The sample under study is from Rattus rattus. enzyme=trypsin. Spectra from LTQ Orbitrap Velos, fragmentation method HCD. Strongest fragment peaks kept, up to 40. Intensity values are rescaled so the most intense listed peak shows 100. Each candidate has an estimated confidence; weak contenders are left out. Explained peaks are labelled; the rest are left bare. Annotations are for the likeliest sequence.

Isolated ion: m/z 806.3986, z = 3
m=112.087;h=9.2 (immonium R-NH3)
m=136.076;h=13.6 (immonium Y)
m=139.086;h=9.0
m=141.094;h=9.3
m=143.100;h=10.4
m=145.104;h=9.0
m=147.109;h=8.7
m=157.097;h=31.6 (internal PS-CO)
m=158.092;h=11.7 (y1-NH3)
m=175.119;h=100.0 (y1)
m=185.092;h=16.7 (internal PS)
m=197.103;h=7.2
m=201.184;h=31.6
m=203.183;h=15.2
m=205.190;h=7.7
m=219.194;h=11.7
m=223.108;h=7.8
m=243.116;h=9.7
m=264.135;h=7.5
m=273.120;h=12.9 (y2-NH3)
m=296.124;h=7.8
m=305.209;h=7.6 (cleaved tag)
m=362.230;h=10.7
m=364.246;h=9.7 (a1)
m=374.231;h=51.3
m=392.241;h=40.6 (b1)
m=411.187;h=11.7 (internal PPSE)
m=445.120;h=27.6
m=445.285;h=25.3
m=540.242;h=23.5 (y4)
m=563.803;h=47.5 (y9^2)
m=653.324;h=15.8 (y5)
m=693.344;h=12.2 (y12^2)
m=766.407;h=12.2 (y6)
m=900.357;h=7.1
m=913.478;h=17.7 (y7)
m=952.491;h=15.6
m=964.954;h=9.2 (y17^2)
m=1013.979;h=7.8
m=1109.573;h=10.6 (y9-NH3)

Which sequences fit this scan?
[+304.2054]-SPPSETEGSDGRFLISYDR
Probability: 99%

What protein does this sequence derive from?
Phosphatidylinositol 5-phosphate 4-kinase type-2 gamma (Pip4k2c, O88370, Rattus norvegicus), residues 129 to 147.